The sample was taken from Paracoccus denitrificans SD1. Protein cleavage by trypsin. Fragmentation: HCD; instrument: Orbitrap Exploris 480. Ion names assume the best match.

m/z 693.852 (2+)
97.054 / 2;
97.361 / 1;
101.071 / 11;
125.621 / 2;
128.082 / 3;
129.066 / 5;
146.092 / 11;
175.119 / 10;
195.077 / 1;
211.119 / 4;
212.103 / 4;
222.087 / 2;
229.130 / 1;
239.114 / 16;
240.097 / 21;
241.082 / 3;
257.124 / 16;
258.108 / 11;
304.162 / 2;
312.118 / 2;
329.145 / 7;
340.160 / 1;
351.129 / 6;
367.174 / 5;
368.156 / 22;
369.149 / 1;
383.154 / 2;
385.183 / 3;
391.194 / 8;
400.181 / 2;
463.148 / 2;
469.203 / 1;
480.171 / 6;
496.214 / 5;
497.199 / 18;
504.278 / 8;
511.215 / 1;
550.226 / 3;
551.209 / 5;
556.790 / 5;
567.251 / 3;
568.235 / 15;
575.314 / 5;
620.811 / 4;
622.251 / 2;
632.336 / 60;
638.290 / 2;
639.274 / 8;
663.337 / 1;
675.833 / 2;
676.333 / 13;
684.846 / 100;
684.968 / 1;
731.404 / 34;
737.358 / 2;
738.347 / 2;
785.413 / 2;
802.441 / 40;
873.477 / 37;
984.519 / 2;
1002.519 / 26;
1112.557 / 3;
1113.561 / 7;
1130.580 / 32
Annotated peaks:
175.119	y1 +R
304.162	y2 +E
391.194	y3 +S
504.278	y4 +L
575.314	y5 +A
632.336	y6 +G
731.404	y7 +V
802.441	y8 +A
873.477	y9 +A
1002.519	y10 +E
1130.580	y11 +Q
257.124	b2 +QQ
385.183	b3 +Q
785.413	y8-NH3
984.519	y10-H2O
1113.561	y11-NH3
556.790	y11-H2O++
239.114	b2-H2O
240.097	b2-NH3
367.174	b3-H2O
368.156	b3-NH3
496.214	b4-H2O
497.199	b4-NH3
567.251	b5-H2O
568.235	b5-NH3
638.290	b6-H2O
639.274	b6-NH3
737.358	b7-H2O
738.347	b7-NH3
101.071	a1
229.130	a2
684.846	precursor-H2O++
129.066	int(GA)
258.108	int(QE)
329.145	int(QEA)
400.181	int(QEAA)
Proposed sequence: QQQEAAVGALSER
Confidence: near certain, 99%
Chemical formula: C56H95N19O22; Calculated monoisotopic mass: 1385.6899 Da; Backbone bonds with an ion: 11 of 12; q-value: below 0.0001; Protein: ATP synthase subunit delta (atpH, A1B8N7); Protein's organism: Paracoccus denitrificans; Neutral mass: 1385.689 Da; Order taken from the database: none